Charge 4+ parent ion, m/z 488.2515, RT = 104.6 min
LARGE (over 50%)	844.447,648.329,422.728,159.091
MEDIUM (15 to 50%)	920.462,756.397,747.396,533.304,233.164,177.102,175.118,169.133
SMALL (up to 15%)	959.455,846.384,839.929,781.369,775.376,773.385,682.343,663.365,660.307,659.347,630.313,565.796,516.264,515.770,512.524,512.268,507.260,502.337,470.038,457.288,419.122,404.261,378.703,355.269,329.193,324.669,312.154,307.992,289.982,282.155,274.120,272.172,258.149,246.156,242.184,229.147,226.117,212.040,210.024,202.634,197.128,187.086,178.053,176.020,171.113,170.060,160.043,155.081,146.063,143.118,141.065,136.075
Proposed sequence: FLKLC(cam)EEWPVDETKR
Estimated probability: 0.99
Calculated monoisotopic mass: 1948.9717 Da
Intensity explained: 62%
Cleavages seen: 9 of 14
Peaks accounted for: 175.118: y1+ +R | 404.261: y3+ +TK | 202.634: y3++ | 533.304: y4+ +E | 648.329: y5+ +D | 324.669: y5++ | 747.396: y6+ +V | 844.447: y7+ +P | 422.728: y7++ | 282.155: y7+++ | 515.770: y8++ +W | 781.369: y12++ | 502.337: b4+ | 258.149: y4-H2O++ | 630.313: y5-H2O+ | 507.260: y8-NH3++ | 233.164: a2+ | 169.133: int. PV-CO | 197.128: int. PV | 242.184: int. LK | 274.120: int. LC(cam) | 312.154: int. PVD | 355.269: int. LKL | 419.122: int. C(cam)EE | 159.091: immonium W

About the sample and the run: Species listed for the study: Homo sapiens and Mus musculus. Protease used: trypsin. Spectrometer: Q Exactive.